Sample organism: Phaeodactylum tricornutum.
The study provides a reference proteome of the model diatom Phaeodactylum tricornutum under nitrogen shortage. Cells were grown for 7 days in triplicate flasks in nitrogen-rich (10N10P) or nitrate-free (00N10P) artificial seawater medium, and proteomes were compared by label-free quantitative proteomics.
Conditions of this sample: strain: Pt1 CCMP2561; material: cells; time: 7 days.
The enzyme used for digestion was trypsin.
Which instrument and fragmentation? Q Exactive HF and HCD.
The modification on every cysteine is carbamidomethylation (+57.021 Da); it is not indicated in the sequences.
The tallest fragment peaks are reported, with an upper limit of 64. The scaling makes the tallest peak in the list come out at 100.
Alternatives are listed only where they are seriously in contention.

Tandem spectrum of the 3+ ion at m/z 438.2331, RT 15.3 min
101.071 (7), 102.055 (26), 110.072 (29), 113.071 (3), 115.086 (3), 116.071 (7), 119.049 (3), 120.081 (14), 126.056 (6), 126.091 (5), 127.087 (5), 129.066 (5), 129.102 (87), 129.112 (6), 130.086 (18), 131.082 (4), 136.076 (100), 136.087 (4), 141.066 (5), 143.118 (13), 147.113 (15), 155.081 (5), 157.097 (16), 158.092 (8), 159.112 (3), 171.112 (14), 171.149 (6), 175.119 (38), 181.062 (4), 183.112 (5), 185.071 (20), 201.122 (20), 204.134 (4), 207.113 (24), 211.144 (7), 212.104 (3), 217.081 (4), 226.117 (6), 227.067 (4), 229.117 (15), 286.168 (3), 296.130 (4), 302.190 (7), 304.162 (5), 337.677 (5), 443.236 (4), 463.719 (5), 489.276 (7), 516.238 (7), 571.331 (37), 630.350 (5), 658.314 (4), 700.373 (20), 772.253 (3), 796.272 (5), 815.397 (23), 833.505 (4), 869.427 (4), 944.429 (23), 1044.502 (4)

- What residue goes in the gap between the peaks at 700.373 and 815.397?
  The observed gap, 115.024, agrees with the residue mass of aspartate (D), 115.027.

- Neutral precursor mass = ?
  Computed: 1311.677 Da. Method: (m/z − 1.00728) × 3.

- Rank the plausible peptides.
  LGVVEDEPNRGK
Estimated confidence: secure

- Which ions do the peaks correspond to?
  imm E: 102.055
y(1)-H2O: 129.102
imm R: 129.112
y(1)-NH3: 130.086
a(2): 143.118
y(1): 147.113
b(2): 171.112
y(2): 204.134
y(5) 2+: 286.168
y(8)-H2O 2+: 463.719
y(5): 571.331
y(6): 700.373
y(7): 815.397

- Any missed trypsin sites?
  Count: 1. Location: after R10.

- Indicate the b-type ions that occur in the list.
  b2.

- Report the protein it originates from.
  Heat shock protein 90 (PTTT1_LOCUS36965, A0A8J9SS28), residues 465 to 476.

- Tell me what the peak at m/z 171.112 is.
  m/z 171.112 is assigned as b(2), that is, the first 2 residues (LG), charge 1+.